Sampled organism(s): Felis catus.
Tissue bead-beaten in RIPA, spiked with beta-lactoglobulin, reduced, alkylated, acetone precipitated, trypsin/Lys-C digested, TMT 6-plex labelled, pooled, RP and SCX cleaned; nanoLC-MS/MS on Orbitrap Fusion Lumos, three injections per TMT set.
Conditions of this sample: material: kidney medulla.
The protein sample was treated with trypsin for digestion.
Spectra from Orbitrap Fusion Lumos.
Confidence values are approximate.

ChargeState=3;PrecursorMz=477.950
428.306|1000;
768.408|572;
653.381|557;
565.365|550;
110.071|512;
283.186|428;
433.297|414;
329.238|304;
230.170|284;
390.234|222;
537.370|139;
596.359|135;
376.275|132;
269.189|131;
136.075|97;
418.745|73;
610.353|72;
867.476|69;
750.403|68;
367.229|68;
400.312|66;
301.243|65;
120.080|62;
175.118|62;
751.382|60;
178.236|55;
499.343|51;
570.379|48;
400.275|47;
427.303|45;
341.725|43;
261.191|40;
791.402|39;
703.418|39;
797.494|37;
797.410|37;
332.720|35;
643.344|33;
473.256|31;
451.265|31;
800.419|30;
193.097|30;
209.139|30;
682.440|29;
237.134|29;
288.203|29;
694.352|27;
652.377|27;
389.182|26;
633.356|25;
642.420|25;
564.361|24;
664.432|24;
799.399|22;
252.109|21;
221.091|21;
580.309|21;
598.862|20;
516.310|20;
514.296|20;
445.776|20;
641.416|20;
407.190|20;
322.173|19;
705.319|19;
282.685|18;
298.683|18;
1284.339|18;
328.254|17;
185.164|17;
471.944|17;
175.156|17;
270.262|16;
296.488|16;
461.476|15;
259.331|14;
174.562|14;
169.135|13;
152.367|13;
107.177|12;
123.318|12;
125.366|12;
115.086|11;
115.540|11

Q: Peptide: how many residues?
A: A total of 9 residues.

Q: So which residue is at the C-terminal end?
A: Lysine, i.e. K.

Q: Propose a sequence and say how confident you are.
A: (+229.16)-VVHVN(+0.98)GYGK(+229.16)
P(correct): 99%

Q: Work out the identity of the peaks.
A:
b2 428.31
y5 768.41
y4 653.38
b3 565.37
imm. H 110.07
b3 2+ 283.19
y2 433.30
b1 329.24
tag ion 230.17
b5 2+ 390.23
a3 537.37
y3 596.36
y1 376.28
imm. Y 136.08
b6 2+ 418.75
y6 867.48
a2 400.31
a1 301.24
y5-NH3 751.38
b4 2+ 332.72
int GY-CO 193.10
int VH-CO 209.14
int VH 237.13
b4 664.43
int GY 221.09
y3 2+ 298.68
precursor-H2O 3+ 471.94

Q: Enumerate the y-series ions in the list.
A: y1, y2, y3, y4, y5 and y6.

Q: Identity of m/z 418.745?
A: What appears at m/z 418.745 is b6 2+, namely the first 6 residues (VVHVNG), charge 2+.

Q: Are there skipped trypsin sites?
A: No.